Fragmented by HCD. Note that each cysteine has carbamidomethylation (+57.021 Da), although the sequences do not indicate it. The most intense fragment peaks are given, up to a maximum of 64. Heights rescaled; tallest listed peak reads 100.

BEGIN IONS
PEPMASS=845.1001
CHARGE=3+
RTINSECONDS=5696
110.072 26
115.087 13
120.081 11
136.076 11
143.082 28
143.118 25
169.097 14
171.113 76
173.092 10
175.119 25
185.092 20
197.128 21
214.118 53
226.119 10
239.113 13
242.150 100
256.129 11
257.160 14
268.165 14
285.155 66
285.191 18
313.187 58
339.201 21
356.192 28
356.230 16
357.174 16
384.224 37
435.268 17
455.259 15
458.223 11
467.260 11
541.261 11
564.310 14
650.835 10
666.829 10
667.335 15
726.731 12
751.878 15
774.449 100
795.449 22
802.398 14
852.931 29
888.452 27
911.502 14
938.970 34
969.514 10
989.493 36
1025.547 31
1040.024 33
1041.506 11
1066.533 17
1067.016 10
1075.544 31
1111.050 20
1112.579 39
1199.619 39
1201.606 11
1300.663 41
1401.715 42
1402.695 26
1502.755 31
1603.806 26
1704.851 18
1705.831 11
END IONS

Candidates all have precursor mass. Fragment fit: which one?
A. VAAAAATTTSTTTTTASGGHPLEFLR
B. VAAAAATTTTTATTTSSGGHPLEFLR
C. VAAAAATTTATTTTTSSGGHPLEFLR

Answer: C (VAAAAATTTATTTTTSSGGHPLEFLR). A count of matched b and y ions gives 19 for A, 25 for B and 29 for C.

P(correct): 0.99
Peaks accounted for: {"imm H": 110.072, "int. AA-CO": 115.087, "imm F": 120.081, "int. AA": 143.082, "a2": 143.118, "b2": 171.113, "int. AT": 173.092, "y1": 175.119, "int. AAA": 214.118, "b3": 242.150, "int. AAAA": 285.155, "a4": 285.191, "b4": 313.187, "y5 2+": 339.201, "a5": 356.230, "b5": 384.224, "y3": 435.268, "b6": 455.259, "y4": 564.310, "y12 2+": 650.835, "y14 2+": 751.878, "y6": 774.449, "y15 2+": 802.398, "y16 2+": 852.931, "y17 2+": 888.452, "y7": 911.502, "y18 2+": 938.970, "y19 2+": 989.493, "y9": 1025.547, "y20 2+": 1040.024, "y21-H2O 2+": 1066.533, "y21-NH3 2+": 1067.016, "y21 2+": 1075.544, "y22 2+": 1111.050, "y10": 1112.579, "y11": 1199.619, "y12": 1300.663, "y13": 1401.715, "y14": 1502.755, "y15": 1603.806, "y16": 1704.851}